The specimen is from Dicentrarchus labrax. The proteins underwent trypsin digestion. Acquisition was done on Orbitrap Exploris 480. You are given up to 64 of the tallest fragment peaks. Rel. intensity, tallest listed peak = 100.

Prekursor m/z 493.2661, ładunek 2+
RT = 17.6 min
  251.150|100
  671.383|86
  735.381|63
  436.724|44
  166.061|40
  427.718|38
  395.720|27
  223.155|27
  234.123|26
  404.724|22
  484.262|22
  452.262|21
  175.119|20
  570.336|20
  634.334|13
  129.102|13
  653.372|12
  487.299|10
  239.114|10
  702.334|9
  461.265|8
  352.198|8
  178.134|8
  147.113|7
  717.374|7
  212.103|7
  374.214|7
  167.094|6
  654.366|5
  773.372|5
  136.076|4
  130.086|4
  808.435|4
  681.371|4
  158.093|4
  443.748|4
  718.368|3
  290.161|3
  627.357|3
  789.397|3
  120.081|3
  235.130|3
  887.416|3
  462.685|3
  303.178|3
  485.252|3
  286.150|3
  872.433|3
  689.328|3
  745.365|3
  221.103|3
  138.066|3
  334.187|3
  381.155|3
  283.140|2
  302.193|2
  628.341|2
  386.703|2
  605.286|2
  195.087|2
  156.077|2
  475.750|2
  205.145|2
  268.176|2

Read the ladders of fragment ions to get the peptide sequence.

With m/z 493.2661 and charge 2+, the precursor has a neutral mass of 984.518 Da.

From the C-terminus, the y series, with water plus one proton (19.018) as its origin:
y1 175.119: +156.101 = R
y2 303.178: +128.059 = Q
y3 374.214: +71.036 = A
y4 487.299: +113.085 = L/I
y5 634.334: +147.035 = M(+15.99)
y6 735.381: +101.047 = T
y7 872.433: +137.052 = H
The last y ion falls 113.09 short of MH+, which corresponds to L/I

In the b series, reading runs from the N-terminus and begins at a proton (1.007):
b2 251.150: +250.143 = a gap that may be H + L/I (this step gives no order)
b3 352.198: +101.048 = T

The spectrum matches LHTM(+15.99)LAQR, whose calculated mass is 984.517 Da. The ladders do not distinguish L from I.

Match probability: 0.99
Ions assigned: 158.093 = y1-NH3, 175.119 = y1, 221.103 = int(HT-H2O), 223.155 = a2, 239.114 = int(HT), 251.150 = b2, 286.150 = y2-NH3, 303.178 = y2, 334.187 = b3-H2O, 352.198 = b3, 374.214 = y3, 404.724 = y7-CH4SO 2+, 427.718 = y7-H2O 2+, 436.724 = y7 2+, 461.265 = precursor-CH4SO 2+, 484.262 = precursor-H2O 2+, 487.299 = y4, 570.336 = y5-CH4SO, 634.334 = y5, 671.383 = y6-CH4SO, 717.374 = y6-H2O, 735.381 = y6, 872.433 = y7